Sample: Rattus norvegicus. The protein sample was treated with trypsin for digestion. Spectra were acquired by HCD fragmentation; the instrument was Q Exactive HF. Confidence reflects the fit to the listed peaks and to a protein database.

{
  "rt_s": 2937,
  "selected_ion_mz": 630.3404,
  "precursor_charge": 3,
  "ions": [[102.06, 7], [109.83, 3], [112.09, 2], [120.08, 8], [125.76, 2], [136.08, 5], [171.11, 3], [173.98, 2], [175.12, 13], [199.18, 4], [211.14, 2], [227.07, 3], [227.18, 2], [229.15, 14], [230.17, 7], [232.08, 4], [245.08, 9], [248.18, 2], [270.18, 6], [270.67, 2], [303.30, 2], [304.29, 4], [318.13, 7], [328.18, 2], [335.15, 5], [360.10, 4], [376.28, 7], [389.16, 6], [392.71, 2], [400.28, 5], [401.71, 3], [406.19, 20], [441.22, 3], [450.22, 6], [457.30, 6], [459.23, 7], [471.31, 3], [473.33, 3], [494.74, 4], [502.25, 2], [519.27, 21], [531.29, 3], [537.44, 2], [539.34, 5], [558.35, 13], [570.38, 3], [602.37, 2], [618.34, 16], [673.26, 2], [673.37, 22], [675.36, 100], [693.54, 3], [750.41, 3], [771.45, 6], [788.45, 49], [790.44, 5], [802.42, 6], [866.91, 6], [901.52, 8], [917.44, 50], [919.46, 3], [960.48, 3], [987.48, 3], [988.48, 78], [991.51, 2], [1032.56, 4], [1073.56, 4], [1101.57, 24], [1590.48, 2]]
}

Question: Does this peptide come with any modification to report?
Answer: Yes, it has a TMT 6/10/11-plex tag on the N-terminus and carbamidomethylation on C15.

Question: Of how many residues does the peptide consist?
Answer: 16 residues in total.

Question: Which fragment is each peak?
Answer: 175.12 is y1, 335.15 is y2, 406.19 is y3, 519.27 is y4, 618.34 is y5, 675.36 is y6, 788.45 is y7, 400.28 is b2, 457.30 is b3, 558.35 is b4, 673.37 is b5, 802.42 is b6, 917.44 is b7, 988.48 is b8, 1101.57 is b9, 318.13 is y2-NH3, 389.16 is y3-NH3, 502.25 is y4-NH3, 960.48 is a8, 171.11 is int LG, 199.18 is int II-CO, 227.07 is int DE-H2O, 227.18 is int II, 232.08 is int AC(+57.02), 245.08 is int DE, 270.18 is int IGV, 102.06 is Imm-E, 112.09 is Imm-R-NH3, 230.17 is tag ion

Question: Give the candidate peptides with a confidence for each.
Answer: (+229.16)-GLGTDEDAIIGVLAC(+57.02)R (confidence 99%)

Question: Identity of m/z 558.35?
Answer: m/z 558.35, ion b4, the first 4 residues (GLGT), charge 1+.

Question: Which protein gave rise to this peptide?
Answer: Annexin A4 (Anxa4, P55260), residues 29 to 44.